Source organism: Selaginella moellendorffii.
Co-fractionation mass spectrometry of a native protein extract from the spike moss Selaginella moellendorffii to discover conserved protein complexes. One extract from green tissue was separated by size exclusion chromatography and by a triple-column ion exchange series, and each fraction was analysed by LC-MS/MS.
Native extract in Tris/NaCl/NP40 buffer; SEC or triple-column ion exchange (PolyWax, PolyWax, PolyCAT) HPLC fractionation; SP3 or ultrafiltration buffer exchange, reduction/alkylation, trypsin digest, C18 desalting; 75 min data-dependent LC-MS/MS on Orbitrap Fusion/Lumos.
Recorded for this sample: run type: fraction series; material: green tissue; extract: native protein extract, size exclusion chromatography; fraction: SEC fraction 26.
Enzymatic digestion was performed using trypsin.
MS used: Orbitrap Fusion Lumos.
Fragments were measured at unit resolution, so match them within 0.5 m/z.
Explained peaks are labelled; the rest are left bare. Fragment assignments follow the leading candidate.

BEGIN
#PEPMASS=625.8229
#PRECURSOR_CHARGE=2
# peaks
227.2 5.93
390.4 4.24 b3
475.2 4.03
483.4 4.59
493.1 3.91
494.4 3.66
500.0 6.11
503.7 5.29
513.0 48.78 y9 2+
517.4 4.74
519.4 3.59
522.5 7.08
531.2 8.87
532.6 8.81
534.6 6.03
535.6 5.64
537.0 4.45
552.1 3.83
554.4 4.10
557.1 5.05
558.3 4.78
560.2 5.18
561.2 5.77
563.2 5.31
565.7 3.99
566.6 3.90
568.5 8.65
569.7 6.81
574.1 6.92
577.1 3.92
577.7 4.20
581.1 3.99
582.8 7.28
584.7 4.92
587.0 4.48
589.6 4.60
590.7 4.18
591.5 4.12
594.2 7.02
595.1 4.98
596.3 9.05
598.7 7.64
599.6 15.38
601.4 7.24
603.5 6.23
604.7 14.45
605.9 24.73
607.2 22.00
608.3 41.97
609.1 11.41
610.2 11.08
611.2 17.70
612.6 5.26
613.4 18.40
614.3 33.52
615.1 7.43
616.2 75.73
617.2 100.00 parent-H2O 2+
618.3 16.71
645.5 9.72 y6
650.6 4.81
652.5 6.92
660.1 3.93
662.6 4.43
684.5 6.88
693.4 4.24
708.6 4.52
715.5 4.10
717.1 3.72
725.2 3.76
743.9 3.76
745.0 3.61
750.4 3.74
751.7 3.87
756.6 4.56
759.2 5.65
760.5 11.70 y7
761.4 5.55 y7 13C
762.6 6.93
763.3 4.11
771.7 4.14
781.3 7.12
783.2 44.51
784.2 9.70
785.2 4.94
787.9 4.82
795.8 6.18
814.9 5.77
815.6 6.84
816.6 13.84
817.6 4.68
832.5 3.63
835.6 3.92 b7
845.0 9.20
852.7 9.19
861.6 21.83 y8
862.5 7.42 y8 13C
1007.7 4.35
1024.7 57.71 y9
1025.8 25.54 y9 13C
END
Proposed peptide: ILYTDNDVAAR - 99%
Chemical formula: C54H87N15O19; Calculated monoisotopic mass: 1249.6303 Da; Mass error: +0.8 ppm; Matched intensity: 28%; Backbone bonds with an ion: 5 of 10; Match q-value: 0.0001; Residues whose order the peaks leave open: N6-D7, V8-R11